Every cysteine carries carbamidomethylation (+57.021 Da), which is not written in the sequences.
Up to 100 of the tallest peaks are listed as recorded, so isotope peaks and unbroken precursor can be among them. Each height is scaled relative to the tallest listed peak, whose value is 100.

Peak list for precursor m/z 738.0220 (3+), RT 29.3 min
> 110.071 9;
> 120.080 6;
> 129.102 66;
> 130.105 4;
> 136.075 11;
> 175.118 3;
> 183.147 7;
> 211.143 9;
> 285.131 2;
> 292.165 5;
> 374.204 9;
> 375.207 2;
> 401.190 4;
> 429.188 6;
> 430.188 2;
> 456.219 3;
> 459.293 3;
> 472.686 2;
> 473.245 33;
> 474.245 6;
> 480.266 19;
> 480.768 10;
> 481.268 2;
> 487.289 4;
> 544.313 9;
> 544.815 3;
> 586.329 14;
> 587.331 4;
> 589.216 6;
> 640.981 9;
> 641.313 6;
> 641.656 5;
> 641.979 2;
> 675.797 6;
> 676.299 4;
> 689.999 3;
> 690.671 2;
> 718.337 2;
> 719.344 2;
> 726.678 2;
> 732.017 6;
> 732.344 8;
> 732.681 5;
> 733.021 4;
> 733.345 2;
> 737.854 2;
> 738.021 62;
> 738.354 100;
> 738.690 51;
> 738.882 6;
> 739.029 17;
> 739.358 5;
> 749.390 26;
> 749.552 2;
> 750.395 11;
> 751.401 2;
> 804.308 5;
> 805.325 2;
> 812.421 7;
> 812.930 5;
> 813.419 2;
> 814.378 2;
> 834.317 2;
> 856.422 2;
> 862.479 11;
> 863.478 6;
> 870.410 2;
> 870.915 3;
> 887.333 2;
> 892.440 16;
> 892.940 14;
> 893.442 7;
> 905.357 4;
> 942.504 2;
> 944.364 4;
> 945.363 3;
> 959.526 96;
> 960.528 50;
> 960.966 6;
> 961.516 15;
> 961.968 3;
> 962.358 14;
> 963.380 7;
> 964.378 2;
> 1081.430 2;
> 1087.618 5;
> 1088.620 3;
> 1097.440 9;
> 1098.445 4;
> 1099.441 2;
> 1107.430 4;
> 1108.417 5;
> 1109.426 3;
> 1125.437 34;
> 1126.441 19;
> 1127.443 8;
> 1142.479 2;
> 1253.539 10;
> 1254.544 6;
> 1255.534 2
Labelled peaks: 110.07 (H immonium) | 120.08 (F immonium) | 136.08 (Y immonium) | 175.12 (y1+) | 183.15 (int(PL-CO)) | 211.14 (int(PL)) | 285.13 (int(FH)) | 292.17 (int(YK)) | 374.20 (int(PLY)) | 375.21 (int(PLY) isotope) | 401.19 (a4+) | 429.19 (b4+) | 430.19 (b4+ isotope) | 456.22 (y4-NH3+) | 472.69 (b9-H2O++) | 473.25 (y4+) | 474.25 (y4+ isotope) | 480.27 (y8++) | 480.77 (y8++ isotope) | 481.27 (y8++ 2nd isotope) | 487.29 (int(PLYI)) | 544.31 (y9++) | 544.82 (y9++ isotope) | 586.33 (y5+) | 587.33 (y5+ isotope) | 589.22 (b5+) | 640.98 (y16+++) | 641.31 (y16+++ isotope) | 675.80 (b12++) | 676.30 (b12++ isotope) | 690.00 (y17+++) | 732.02 (prec-H2O+++) | 738.02 (prec+++) | 738.35 (prec+++ isotope) | 738.69 (prec+++ 2nd isotope) | 739.03 (prec+++ 3rd isotope) | 749.39 (y6+) | 750.40 (y6+ isotope) | 751.40 (y6+ 2nd isotope) | 804.31 (b7+) | 812.42 (y14++) | 862.48 (y7+) | 863.48 (y7+ isotope) | 870.41 (b15++) | 870.92 (b15++ isotope) | 887.33 (b8-H2O+) | 892.44 (y15++) | 892.94 (y15++ isotope) | 893.44 (y15++ 2nd isotope) | 905.36 (b8+) | 942.50 (y8-NH3+) | 944.36 (b9-H2O+) | 945.36 (b9-H2O+ isotope) | 959.53 (y8+) | 960.53 (y8+ isotope) | 960.97 (y16++) | 1087.62 (y9+) | 1088.62 (y9+ isotope) | 1097.44 (a10+) | 1098.45 (a10+ isotope) | 1099.44 (a10+ 2nd isotope) | 1107.43 (b10-H2O+) | 1108.42 (b10-NH3+) | 1109.43 (b10-NH3+ isotope) | 1125.44 (b10+) | 1126.44 (b10+ isotope) | 1127.44 (b10+ 2nd isotope) | 1253.54 (b11+) | 1254.54 (b11+ isotope)
Peptide candidates: {"GSFHCTNTGYKPLYIPSNR": "almost certain"}
Modifications: only the fixed ones | Error: -4.0 ppm | Explained intensity: 82% | Bonds covered: 13 of 18 | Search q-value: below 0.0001 | Taxon: Homo sapiens | Measured neutral mass: 2211.044 Da | Order not shown by the fragments: G1-S2, T6-N7, G9-Y10, P16-N18

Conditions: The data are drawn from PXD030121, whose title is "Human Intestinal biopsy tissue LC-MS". The sample analysed here came from Homo sapiens. The sample: material: colon biopsy tissue; clinical group: severe ulcerative colitis; treatment: none (no infliximab history). The proteins had been digested by trypsin. Acquisition: HCD on Orbitrap Exploris 480.